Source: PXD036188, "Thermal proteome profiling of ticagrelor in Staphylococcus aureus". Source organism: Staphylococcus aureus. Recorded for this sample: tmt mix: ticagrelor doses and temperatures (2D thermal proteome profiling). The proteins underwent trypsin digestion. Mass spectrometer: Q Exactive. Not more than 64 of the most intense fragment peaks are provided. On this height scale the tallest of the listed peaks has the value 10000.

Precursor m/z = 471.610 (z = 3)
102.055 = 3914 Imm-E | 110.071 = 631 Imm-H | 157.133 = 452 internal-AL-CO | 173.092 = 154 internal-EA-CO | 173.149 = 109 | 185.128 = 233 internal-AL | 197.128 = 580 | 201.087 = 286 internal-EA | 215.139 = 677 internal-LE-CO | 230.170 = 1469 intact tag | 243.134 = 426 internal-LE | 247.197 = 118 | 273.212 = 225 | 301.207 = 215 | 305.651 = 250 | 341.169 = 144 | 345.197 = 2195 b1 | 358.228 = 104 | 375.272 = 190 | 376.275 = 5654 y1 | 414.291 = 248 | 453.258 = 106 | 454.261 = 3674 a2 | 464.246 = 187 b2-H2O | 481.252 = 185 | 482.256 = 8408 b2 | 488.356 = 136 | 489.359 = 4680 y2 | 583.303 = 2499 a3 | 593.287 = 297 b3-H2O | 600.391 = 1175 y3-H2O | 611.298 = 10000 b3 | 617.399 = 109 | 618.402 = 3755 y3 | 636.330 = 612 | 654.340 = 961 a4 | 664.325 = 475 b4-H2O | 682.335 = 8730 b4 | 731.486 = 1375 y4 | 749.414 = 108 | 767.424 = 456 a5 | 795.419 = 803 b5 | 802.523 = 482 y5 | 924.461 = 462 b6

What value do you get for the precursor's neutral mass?
Using (m/z − 1.00728) × 3, the mass is 1411.808 Da.

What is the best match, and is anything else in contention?
[TMT6plex]-DHEALEIK[TMT6plex] (prob. 99%)